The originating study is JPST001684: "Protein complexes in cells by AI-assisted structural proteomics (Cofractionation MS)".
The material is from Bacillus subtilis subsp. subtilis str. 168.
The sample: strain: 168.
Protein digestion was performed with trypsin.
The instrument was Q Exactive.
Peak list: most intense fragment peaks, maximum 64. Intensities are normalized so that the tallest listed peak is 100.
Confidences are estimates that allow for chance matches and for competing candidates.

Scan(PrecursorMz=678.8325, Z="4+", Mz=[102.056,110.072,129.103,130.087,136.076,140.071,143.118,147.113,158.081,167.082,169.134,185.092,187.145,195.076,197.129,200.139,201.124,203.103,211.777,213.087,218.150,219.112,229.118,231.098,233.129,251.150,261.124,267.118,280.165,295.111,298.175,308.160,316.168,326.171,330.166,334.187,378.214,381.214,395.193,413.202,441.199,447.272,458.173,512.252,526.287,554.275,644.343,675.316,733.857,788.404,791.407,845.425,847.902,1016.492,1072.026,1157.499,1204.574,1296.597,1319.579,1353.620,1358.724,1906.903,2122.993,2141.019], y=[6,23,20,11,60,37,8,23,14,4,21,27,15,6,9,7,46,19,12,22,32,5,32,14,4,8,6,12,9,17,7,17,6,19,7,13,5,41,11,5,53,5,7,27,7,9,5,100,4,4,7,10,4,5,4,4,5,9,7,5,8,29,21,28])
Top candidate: ETIDIPVHLHTHDTSGNGIYMYAK
ID confidence: 99%
Other possibilities: n/a
Mods: none
Chemical formula: C120H182N32O38S
Monoisotopic mass: 2711.3014 Da
Precursor mass error: -0.2 ppm
Backbone bonds with an ion: 12 of 23
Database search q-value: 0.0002
Protein: Pyruvate carboxylase (pyc, Q9KWU4)
Protein positions: 732-755
Protein's organism: Bacillus subtilis
Order not fixed by the main ion series: E1-T2, I3-I5, P6-H12, T14-S15, G16-N17
Fragment ions:
102.056: a1
110.072: immonium H
129.103: y1-H2O
130.087: y1-NH3
136.076: immonium Y
147.113: y1
169.134: int. PV-CO
197.129: int. PV
200.139: y2-H2O
201.124: y2-NH3
203.103: a2
213.087: b2-H2O
218.150: y2
229.118: int. ID
231.098: b2
251.150: int. HL
267.118: int. YM-CO
295.111: int. YM
326.171: b3-H2O
330.166: int. TID
334.187: int. PVH
381.214: y3
441.199: b4-H2O
447.272: int. IPVH
458.173: int. YMY
512.252: y4
554.275: b5-H2O
675.316: y5
788.404: y6
845.425: y7
1016.492: y9
1204.574: y11
1319.579: y12
1906.903: b18-H2O
2122.993: y19-H2O
2141.019: y19